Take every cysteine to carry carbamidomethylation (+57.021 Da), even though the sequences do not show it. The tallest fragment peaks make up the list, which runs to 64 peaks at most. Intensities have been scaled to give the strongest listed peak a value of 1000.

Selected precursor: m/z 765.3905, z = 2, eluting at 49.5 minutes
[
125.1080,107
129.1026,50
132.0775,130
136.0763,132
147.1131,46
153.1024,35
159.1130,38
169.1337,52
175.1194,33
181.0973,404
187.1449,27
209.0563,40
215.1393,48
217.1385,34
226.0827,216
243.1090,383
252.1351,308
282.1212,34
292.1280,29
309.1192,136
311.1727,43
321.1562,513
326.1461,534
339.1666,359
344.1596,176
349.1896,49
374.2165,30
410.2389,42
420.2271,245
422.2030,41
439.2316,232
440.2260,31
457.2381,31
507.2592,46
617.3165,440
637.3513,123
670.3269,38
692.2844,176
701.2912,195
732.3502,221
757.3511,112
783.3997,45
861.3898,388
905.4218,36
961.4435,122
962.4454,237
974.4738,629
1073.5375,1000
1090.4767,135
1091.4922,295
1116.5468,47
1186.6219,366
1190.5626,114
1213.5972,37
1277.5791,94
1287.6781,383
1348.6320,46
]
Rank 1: NQTIVIEDGWQAR
Match confidence: very strong
Modifications: none | Theoretical neutral mass: 1528.7634 Da | Matched intensity: 52% | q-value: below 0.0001
Interpreted peaks: [(175.1194, "y1 +R"), (374.2165, "y3 +QA"), (617.3165, "y5 +GW"), (732.3502, "y6 +D"), (861.3898, "y7 +E"), (974.4738, "y8 +I"), (1073.5375, "y9 +V"), (1186.6219, "y10 +I"), (1287.6781, "y11 +T"), (243.1090, "b2 +NQ"), (344.1596, "b3 +T"), (457.2381, "b4 +I"), (226.0827, "b2-NH3"), (326.1461, "b3-H2O"), (439.2316, "b4-H2O"), (187.1449, "TI-CO internal"), (215.1393, "TI internal")]

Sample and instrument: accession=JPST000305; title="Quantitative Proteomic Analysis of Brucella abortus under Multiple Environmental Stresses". In terms of species, the sample is from Brucella abortus. The sample: strain: 104-M; material: cells. The proteins had been digested by trypsin. The instrument was Q Exactive.